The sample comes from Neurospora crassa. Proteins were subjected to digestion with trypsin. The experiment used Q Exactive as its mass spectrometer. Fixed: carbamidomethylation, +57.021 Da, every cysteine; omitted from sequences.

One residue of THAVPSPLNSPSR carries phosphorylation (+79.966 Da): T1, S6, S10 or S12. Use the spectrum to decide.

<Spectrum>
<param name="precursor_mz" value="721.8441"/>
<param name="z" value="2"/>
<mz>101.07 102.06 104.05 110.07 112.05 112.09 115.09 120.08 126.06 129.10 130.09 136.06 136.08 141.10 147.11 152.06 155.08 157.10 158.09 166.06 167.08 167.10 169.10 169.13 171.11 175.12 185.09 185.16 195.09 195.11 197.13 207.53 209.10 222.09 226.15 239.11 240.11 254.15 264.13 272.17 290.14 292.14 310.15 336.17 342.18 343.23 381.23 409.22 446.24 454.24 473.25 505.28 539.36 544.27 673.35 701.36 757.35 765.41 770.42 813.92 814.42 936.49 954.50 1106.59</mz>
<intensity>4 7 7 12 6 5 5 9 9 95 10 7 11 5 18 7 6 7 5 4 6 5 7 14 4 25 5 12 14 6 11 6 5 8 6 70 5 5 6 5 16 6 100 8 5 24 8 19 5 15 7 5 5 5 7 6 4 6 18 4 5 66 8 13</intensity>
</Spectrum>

The site turns out to be S6: THAVPS[Phospho]PLNSPSR. The evidence from y4 at 446.24 and y7 at 770.42 fits S6 and not S10. Agreement with b2 at 239.11, b3 at 310.15 and b4 at 409.22 is found for S6 but not for T1. The evidence from y4 at 446.24 and y7 at 770.42 fits S6 and not S12.

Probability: 99%
Ion assignments: H immonium 110.07, R-NH3 immonium 112.09, int SP-CO 157.10, y1-NH3 158.09, int SP-H2O 167.08, int VP-CO 169.13, int AV 171.11, y1 175.12, int SP 185.09, int VP 197.13, int HA 209.10, b2 239.11, b3-H2O 292.14, b3 310.15, y3-NH3 342.18, a4 381.23, b4 409.22, y4 446.24, y7 770.42, y9-H3PO4 936.49, y11-H3PO4 1106.59